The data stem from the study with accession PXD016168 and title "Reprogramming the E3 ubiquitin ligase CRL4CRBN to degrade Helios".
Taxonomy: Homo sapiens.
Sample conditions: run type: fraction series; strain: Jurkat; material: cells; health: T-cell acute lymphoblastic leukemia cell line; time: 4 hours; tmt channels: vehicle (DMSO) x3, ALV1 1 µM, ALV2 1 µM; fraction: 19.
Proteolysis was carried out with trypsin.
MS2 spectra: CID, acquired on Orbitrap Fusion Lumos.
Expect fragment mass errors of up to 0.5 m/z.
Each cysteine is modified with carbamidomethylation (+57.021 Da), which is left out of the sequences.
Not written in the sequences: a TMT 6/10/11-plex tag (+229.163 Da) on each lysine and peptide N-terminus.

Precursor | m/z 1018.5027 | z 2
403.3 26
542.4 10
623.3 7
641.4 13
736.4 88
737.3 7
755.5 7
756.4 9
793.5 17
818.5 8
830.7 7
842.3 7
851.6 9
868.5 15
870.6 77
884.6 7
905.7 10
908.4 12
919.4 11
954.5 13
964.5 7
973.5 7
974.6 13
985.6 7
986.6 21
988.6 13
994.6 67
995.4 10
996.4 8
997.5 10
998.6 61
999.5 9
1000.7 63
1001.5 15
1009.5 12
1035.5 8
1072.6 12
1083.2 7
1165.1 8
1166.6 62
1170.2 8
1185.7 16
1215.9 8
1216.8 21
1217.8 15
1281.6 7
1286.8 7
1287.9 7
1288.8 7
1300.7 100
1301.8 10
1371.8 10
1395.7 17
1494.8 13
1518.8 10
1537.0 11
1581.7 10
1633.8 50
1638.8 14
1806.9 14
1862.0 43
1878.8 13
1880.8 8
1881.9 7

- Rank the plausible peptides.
  PAGSVNDMALDAFDLDR, probability 99%

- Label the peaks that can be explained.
  403.3 y3+; 736.4 y6+; 851.6 y7+; 964.5 y8+; 1035.5 y9+; 1166.6 y10+; 1281.6 y11+; 1395.7 y12+; 1494.8 y13+; 1581.7 y14+; 1638.8 y15+; 542.4 b4+; 641.4 b5+; 755.5 b6+; 870.6 b7+; 1072.6 b9+; 1185.7 b10+; 1300.7 b11+; 1371.8 b12+; 1518.8 b13+; 1633.8 b14+; 1862.0 b16+; 623.3 b5-H2O+; 973.5 a8+; 1009.5 p-H2O++; 737.3 y6+ M+1; 1301.8 b11+ M+1

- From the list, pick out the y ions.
  y3, y6, y7, y8, y9, y10, y11, y12, y13, y14 and y15.